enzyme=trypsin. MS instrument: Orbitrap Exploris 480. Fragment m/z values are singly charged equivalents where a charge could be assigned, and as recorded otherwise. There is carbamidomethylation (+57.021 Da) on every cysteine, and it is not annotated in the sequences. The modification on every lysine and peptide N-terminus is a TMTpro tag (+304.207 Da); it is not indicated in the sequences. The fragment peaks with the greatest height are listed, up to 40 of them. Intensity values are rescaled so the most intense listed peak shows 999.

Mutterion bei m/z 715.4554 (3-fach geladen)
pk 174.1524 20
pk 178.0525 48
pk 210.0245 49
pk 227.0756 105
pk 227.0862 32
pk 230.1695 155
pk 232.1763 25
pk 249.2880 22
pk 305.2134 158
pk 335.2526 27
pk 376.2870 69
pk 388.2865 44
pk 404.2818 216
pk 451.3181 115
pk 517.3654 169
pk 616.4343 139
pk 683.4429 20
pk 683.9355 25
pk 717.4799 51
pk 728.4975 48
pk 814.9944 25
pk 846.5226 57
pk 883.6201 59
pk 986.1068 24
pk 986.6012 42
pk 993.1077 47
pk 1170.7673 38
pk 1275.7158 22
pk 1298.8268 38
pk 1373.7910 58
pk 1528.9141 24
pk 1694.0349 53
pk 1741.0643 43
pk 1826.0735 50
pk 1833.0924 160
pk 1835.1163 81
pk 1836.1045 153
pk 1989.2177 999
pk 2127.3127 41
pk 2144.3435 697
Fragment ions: 451.3181 is y1 +K; 883.6201 is y2 +K; 1170.7673 is y5 +STV; 1298.8268 is y6 +Q; 1528.9141 is y8 +TE; 1741.0643 is y10 +LV; 404.2818 is b1 +V; 517.3654 is b2 +L; 616.4343 is b3 +V; 717.4799 is b4 +T; 846.5226 is b5 +E; 1694.0349 is b10; 376.2870 is a1; 2144.3435 is p; 305.2134 is whole tag
Interpretation: VLVTEQSTVKK, probability 99%
Modifications: only the fixed ones; Elemental formula: C78[13C]21H173N17[15N]6O27; Theoretical neutral mass: 2143.3398 Da; Backbone bonds with an ion: 8 of 10; Residues whose order the peaks leave open: S7-V9